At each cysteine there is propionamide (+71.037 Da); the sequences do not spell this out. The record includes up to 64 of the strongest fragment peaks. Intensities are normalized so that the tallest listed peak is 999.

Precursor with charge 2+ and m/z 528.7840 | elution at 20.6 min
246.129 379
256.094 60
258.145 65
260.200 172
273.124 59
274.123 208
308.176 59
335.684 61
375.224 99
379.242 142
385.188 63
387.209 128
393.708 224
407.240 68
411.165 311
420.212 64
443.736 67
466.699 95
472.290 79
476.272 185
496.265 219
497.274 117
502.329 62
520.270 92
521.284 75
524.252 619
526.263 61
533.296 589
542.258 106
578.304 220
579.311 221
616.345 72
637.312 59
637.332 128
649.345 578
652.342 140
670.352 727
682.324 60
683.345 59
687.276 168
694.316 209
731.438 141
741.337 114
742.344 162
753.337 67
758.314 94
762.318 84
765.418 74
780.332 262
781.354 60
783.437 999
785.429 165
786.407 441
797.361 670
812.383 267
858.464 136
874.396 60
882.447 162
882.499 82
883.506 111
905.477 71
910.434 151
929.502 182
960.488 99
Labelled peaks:
260.200,y2
375.224,y3
476.272,y4
533.296,y5
670.352,y6
335.684,y6++
783.437,y7
882.499,y8
274.123,b2
387.209,b3
682.324,b6
797.361,b7
910.434,b8
258.145,y5-H2O++
652.342,y6-H2O
765.418,y7-H2O
246.129,a2
882.447,a8
520.270,precursor-NH3++
407.240,int VIHG
411.165,int HGTD
Top hit: CVIHGTDLK
Confidence: secure
Close rivals: none close
Mass error: +9.5 ppm | Share of listed intensity explained: 46% | Bonds covered: 8 of 8 | Source protein: Sodium/potassium-transporting ATPase subunit alpha-3 (ATP1A3, P13637) | Observed mass: 1055.553 Da

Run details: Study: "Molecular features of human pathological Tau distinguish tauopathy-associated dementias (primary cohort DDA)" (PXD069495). This sample is of Homo sapiens origin. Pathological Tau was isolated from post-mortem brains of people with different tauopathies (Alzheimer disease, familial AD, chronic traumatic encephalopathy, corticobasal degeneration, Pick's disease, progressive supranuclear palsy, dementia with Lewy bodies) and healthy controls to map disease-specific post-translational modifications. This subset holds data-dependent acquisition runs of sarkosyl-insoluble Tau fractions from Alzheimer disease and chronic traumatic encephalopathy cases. Recorded for this sample: material: cerebral cortex; clinical group: chronic traumatic encephalopathy; extract: sarkosyl-insoluble fraction. Cleavage enzyme: trypsin. The instrument used was timsTOF Pro.